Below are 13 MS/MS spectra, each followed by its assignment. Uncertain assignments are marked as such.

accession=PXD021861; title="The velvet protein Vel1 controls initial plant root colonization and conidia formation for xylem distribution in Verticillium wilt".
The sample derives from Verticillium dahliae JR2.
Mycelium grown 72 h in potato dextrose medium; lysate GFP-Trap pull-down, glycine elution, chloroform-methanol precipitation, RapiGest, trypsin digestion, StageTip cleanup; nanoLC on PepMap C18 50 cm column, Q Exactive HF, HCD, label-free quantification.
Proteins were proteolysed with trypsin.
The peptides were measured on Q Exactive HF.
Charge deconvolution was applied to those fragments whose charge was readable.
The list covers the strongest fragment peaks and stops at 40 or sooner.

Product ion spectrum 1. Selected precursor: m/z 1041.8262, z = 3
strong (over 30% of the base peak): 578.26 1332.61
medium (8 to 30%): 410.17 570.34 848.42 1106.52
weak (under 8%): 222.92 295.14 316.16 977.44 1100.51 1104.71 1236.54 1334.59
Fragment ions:
570.34 y5
848.42 y7
1106.52 y9
1332.61 y11
1100.51 b9
295.14 FF internal
316.16 PAF internal
410.17 DFF internal
578.26 PAFFD internal
Putative IDs:
- ITDFFESFIPAFFDIPEEEYDGQLPR as its M+1 isotope	tentative, 60%
- another sequence or form	tentative, 40%

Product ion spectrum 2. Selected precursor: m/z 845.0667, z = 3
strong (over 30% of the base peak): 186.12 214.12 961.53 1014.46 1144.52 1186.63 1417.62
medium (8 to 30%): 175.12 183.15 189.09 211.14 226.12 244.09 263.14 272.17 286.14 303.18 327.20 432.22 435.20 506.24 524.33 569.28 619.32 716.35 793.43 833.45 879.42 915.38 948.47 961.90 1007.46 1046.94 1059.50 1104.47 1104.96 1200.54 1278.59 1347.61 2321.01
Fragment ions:
435.20 y3
506.24 y4
619.32 y5
833.45 y7
948.47 y8
1278.59 y11
189.09 b2
286.14 b3
1059.50 y9-NH3
879.42 y15-NH3++
Putative IDs:
- STPLWSSHM(+15.99)LVSDQDTLLAC(+57.02)QK	good, 90%
Bonds covered: 8 of 21
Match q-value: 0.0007
Protein's organism: Verticillium dahliae
Order not fixed by the main ion series: S1-T2, L4-V11, S12-Q14, T16-L17, C20-K22

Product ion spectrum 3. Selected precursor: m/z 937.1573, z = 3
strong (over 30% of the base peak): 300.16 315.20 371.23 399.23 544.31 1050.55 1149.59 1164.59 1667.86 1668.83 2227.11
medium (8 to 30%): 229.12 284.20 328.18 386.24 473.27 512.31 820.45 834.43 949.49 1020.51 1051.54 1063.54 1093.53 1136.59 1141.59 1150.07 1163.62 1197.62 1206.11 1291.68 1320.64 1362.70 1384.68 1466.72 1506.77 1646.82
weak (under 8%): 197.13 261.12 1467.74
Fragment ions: none
Putative IDs: no peptide assigned

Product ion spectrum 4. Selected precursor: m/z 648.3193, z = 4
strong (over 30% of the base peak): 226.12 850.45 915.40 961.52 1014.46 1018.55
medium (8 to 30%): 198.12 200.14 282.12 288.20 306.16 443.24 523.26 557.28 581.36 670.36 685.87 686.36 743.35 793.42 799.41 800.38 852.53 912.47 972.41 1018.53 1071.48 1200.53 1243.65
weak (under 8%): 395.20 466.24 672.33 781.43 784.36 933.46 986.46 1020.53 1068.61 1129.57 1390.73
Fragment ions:
288.20 y2
581.36 y4
850.45 y7
1018.55 y9
1243.65 y11
1390.73 y12
282.12 b3
395.20 b4
466.24 b5
523.26 b6
743.35 b8
915.40 b10
1014.46 b11
1200.53 b12
1129.57 y10-NH3
986.46 a11
198.12 PQ-CO internal
226.12 PQ internal
Putative IDs:
- SGHLAGYGGDVWFPQPAPGDH(+57.02)VLR	fair, 70%
- another sequence or form	speculative, 30%

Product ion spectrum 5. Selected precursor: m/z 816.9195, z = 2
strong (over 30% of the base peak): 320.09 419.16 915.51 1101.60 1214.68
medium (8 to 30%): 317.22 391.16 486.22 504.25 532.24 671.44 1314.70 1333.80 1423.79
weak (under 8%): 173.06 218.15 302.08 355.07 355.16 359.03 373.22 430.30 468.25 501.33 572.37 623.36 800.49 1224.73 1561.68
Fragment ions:
218.15 y2
317.22 y3
430.30 y4
572.37 y6
671.44 y7
800.49 y8
915.51 y9
1101.60 y10
1214.68 y11
173.06 b2
320.09 b3
419.16 b4
532.24 b5
302.08 b3-H2O
355.16 b4-CH4SO
468.25 b5-CH4SO
391.16 a4
504.25 a5
Putative IDs:
- N(+0.98)GM(+15.99)VLWDEVAAIVAK	firm, 98%
Bonds covered: 11 of 14
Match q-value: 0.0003
Protein's organism: Verticillium dahliae
Order not fixed by the main ion series: N1-G2, A14-K15

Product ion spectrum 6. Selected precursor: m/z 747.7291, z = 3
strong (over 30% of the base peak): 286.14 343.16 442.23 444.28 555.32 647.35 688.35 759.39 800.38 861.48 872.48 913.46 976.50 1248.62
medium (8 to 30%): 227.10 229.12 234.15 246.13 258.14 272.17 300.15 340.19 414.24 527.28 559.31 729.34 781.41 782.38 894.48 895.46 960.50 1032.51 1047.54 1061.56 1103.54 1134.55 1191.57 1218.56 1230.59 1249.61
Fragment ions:
647.35 y6
861.48 y8
976.50 y9
1047.54 y10
1134.55 y11
1191.57 y12
1248.62 y13
286.14 b2
343.16 b3
442.23 b4
555.32 b5
781.41 b7
894.48 b8
1230.59 y13-H2O
258.14 a2
414.24 a4
227.10 PE internal
229.12 DL internal
300.15 ADL internal
340.19 LPE internal
Putative IDs:
- (+57.02)-VEGVLPELVGGSADLTGSNLTR	fair, 75%
- another sequence or form	speculative, 25%

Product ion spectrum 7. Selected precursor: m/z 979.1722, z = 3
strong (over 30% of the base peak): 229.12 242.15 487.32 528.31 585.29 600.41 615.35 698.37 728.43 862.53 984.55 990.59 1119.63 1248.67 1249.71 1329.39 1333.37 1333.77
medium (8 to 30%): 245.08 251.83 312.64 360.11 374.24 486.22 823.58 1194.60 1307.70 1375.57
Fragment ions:
374.24 y3
487.32 y4
600.41 y5
862.53 y7
990.59 y9
1119.63 y10
1248.67 y11
486.22 b5
585.29 b6
698.37 b7
229.12 DL internal
242.15 LQ internal
245.08 ED internal
Putative IDs:
- AGEDLVITASGTVDEDIEEGAYVLLQVK as its M+1 isotope	good, 90%
Bonds covered: 10 of 27
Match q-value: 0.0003
Protein's organism: Verticillium dahliae
Order not fixed by the main ion series: A1-L5, T8-I17, G20-A21, Y22-V23, Q26-K28

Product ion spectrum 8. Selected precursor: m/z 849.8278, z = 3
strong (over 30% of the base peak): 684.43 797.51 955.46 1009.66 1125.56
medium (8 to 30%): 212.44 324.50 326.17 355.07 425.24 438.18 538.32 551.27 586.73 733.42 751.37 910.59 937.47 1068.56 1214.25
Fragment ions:
684.43 y6
797.51 y7
910.59 y8
1009.66 y9
955.46 b10
1068.56 b11
1125.56 b12
937.47 b10-H2O
326.17 PLD internal
538.32 PLDVL internal
Putative IDs:
- AVMHSTAGSLIGIGEIVLLPLDVLK as its M+1 isotope	good, 90%
Bonds covered: 7 of 24
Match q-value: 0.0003
Protein's organism: Verticillium dahliae
Order not fixed by the main ion series: A1-L10, I13-I16, P20-K25

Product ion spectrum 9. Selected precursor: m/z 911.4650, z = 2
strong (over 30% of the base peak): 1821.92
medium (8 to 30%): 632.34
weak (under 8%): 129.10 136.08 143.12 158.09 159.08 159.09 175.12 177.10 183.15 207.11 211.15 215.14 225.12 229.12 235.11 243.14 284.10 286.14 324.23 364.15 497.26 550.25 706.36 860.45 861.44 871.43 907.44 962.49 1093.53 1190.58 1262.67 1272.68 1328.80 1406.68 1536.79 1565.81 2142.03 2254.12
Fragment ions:
175.12 y1
632.34 y5
860.45 y7
1272.68 y11
1536.79 y13
286.14 b3
550.25 b5
962.49 b9
1190.58 b11
1406.68 b13
158.09 y1-NH3
143.12 a2
1821.92 p
Putative IDs:
- GIDLEALLDLDSEQLR with a sodium ion in place of a proton (+21.982 Da) (unlocalised)	tentative, 40%
- another sequence or form	tentative, 60%

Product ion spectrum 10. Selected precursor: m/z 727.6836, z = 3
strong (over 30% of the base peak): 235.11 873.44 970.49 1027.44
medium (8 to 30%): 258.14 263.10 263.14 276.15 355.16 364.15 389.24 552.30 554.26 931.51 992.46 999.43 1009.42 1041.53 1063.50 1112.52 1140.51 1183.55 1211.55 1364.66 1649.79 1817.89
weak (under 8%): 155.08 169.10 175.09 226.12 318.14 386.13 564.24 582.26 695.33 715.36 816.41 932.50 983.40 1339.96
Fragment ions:
276.15 y2
389.24 y3
552.30 y4
715.36 y5
816.41 y6
873.44 y7
970.49 y8
1041.53 y9
1649.79 y15
1817.89 y17
263.10 b2
364.15 b3
1027.44 b10
1140.51 b11
1211.55 b12
258.14 y2-H2O
1009.42 b10-H2O
235.11 a2
999.43 a10
1112.52 a11
1183.55 a12
155.08 PG internal
169.10 PA internal
226.12 PAG internal
582.26 PGTYY internal
695.33 PGTYYL internal
Putative IDs:
- DFTPAGEVSTIAPGTYYLEK, carrying a sodium ion in place of a proton (+21.982 Da) at an undetermined site	good, 90%

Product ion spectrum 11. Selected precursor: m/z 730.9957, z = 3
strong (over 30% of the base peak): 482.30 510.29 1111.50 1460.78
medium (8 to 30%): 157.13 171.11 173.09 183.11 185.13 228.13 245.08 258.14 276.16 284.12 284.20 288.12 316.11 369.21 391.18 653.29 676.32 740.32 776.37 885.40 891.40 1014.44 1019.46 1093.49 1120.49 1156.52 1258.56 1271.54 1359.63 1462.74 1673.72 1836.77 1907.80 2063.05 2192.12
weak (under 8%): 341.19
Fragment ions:
341.19 y2
885.40 y8
1014.44 y9
1111.50 y10
1258.56 y11
1359.63 y12
173.09 b2
288.12 b3
1093.49 y10-H2O
284.12 PEG internal
316.11 ADE internal
Putative IDs:
- TADEAC(+57.02)ALTFPEGTEDAAH(+57.02)K	tentative, 40%
- another sequence or form	tentative, 60%

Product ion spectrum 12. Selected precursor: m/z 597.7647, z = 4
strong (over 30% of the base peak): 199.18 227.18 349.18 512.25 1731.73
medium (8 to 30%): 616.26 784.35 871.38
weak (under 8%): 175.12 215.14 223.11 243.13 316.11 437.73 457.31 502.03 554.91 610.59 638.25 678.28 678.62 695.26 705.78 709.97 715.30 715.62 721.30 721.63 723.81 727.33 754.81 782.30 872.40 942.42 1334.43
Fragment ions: none
Putative IDs: unknown

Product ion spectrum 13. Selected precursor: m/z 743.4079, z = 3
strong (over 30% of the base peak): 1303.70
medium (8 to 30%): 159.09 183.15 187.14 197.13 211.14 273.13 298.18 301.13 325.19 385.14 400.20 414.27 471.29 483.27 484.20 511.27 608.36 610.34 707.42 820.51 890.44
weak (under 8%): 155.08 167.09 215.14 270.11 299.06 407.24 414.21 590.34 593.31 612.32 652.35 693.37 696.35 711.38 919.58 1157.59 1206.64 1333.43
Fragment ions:
414.27 y4
608.36 y5
707.42 y6
820.51 y7
919.58 y8
1206.64 y11
1303.70 y12
652.35 y12++
215.14 b2
693.37 y13-NH3++
197.13 b2-H2O
298.18 b3-H2O
187.14 a2
155.08 PG internal
183.15 PI-CO internal
211.14 PI internal
270.11 PGD internal
273.13 NW-CO internal
301.13 NW internal
325.19 PIN internal
385.14 PGDD internal
400.20 NWV internal
407.24 IVH(+57.02) internal
414.21 INW internal
484.20 PGDDV internal
511.27 PINW internal
610.34 PINWV internal
159.09 Imm-W
Putative IDs:
- ITTPINWVPGDDVIVH(+57.02)PAVK	speculative, 35%
- another sequence or form	fair, 65%